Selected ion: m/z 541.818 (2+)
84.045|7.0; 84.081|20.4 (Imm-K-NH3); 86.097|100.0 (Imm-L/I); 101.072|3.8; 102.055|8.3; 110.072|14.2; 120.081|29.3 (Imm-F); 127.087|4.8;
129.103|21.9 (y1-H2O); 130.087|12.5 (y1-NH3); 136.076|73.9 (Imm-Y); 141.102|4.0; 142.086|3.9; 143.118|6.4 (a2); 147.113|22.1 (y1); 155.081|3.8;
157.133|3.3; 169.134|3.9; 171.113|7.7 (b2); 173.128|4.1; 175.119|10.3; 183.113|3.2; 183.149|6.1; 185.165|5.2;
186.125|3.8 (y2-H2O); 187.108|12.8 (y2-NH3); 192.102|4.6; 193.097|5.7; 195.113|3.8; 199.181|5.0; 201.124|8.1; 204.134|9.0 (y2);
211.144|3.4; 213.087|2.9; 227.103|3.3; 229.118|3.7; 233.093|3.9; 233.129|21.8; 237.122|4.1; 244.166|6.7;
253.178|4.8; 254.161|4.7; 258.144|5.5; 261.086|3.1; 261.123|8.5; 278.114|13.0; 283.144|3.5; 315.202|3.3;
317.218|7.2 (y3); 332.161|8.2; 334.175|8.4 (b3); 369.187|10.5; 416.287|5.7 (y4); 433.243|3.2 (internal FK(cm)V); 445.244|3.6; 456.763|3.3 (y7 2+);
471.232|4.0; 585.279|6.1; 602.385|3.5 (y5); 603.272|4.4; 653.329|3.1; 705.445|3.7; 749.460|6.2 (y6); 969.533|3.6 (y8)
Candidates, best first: {"LGYFK(cm)VLGK": "fair, 75%", "other": "speculative, 25%"}

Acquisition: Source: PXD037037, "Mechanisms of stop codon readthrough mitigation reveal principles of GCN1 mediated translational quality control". The study's record names Caenorhabditis elegans and Homo sapiens. Protein digestion was performed with trypsin. The instrument was Q Exactive HF, and the fragmentation method was HCD.